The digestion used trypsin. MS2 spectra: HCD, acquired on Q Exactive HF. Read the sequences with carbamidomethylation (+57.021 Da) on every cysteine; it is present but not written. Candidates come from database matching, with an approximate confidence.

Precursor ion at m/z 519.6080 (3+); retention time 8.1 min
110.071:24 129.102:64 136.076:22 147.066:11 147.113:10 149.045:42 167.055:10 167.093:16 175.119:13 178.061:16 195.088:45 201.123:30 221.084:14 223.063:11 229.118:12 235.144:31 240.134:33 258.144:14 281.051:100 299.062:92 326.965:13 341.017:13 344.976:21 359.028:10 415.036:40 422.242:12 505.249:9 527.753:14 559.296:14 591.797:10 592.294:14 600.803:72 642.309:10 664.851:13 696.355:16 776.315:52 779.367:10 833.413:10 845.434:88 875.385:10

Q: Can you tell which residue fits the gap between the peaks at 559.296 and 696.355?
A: The match is histidine (H): gap 137.059, residue mass 137.059.

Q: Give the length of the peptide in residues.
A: Its length is 13 residues.

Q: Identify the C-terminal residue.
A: The residue is lysine (K).

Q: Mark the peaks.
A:
- Imm-H, 110.071
- y1-H2O, 129.102
- y1, 147.113
- a2, 201.123
- b2, 229.118
- y2-NH3, 258.144
- y3, 422.242
- PGNVH internal, 505.249
- y4, 559.296
- y10-NH3^2, 592.294
- y10^2, 600.803
- PGNVHH internal, 642.309
- y11^2, 664.851
- y5, 696.355
- y6, 833.413

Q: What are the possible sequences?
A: VEKPGNVHHHFQK, high